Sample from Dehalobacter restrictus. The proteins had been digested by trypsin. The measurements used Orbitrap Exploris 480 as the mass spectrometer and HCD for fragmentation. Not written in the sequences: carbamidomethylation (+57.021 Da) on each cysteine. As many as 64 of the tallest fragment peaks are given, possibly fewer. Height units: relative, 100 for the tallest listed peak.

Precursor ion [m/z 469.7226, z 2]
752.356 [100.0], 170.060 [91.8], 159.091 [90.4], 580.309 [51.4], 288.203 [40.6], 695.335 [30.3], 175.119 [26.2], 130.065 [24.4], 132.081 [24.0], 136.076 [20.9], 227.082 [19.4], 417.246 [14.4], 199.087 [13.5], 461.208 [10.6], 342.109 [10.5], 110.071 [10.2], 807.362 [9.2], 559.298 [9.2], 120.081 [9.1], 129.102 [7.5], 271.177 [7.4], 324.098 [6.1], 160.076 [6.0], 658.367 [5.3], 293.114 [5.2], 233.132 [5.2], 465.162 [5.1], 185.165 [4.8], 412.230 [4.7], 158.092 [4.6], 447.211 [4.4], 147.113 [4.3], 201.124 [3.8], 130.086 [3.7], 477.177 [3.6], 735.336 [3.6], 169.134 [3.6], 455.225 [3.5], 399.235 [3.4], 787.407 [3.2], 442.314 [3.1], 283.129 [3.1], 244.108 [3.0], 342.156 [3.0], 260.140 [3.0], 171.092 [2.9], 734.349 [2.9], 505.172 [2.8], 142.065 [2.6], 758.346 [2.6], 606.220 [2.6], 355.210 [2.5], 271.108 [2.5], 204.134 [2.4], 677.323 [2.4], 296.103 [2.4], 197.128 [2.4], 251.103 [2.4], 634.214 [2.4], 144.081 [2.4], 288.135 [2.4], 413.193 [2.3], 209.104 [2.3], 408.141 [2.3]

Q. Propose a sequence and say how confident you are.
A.
1. WGDYEIR, high, 99%

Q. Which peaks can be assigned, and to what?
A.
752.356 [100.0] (y6), 170.060 [91.8] (unassigned), 159.091 [90.4] (Imm-W), 580.309 [51.4] (y4), 288.203 [40.6] (y2), 695.335 [30.3] (y5), 175.119 [26.2] (y1), 130.065 [24.4] (unassigned), 132.081 [24.0] (unassigned), 136.076 [20.9] (Imm-Y), 227.082 [19.4] (unassigned), 417.246 [14.4] (y3), 199.087 [13.5] (unassigned), 461.208 [10.6] (precursor-NH3²⁺), 342.109 [10.5] (unassigned), 110.071 [10.2] (unassigned), 807.362 [9.2] (unassigned), 559.298 [9.2] (unassigned), 120.081 [9.1] (unassigned), 129.102 [7.5] (unassigned), 271.177 [7.4] (y2-NH3), 324.098 [6.1] (unassigned), 160.076 [6.0] (unassigned), 658.367 [5.3] (unassigned), 293.114 [5.2] (internal-YE), 233.132 [5.2] (unassigned), 465.162 [5.1] (internal-GDYE), 185.165 [4.8] (unassigned), 412.230 [4.7] (unassigned), 158.092 [4.6] (y1-NH3), 447.211 [4.4] (unassigned), 147.113 [4.3] (unassigned), 201.124 [3.8] (unassigned), 130.086 [3.7] (unassigned), 477.177 [3.6] (unassigned), 735.336 [3.6] (y6-NH3), 169.134 [3.6] (unassigned), 455.225 [3.5] (unassigned), 399.235 [3.4] (y3-H2O), 787.407 [3.2] (unassigned), 442.314 [3.1] (unassigned), 283.129 [3.1] (unassigned), 244.108 [3.0] (b2), 342.156 [3.0] (unassigned), 260.140 [3.0] (unassigned), 171.092 [2.9] (unassigned), 734.349 [2.9] (y6-H2O), 505.172 [2.8] (unassigned), 142.065 [2.6] (unassigned), 758.346 [2.6] (unassigned), 606.220 [2.6] (unassigned), 355.210 [2.5] (unassigned), 271.108 [2.5] (unassigned), 204.134 [2.4] (unassigned), 677.323 [2.4] (y5-H2O), 296.103 [2.4] (unassigned), 197.128 [2.4] (unassigned), 251.103 [2.4] (unassigned), 634.214 [2.4] (unassigned), 144.081 [2.4] (unassigned), 288.135 [2.4] (unassigned), 413.193 [2.3] (unassigned), 209.104 [2.3] (unassigned), 408.141 [2.3] (internal-DYE)
Likely also present: M[+15.9949]LSGGGVEVFGHAK [z=3] - 147.113 -> y1 | 355.210 -> y3 | 412.230 -> y4 | 559.298 -> y5 | 658.367 -> y6 | 787.407 -> y7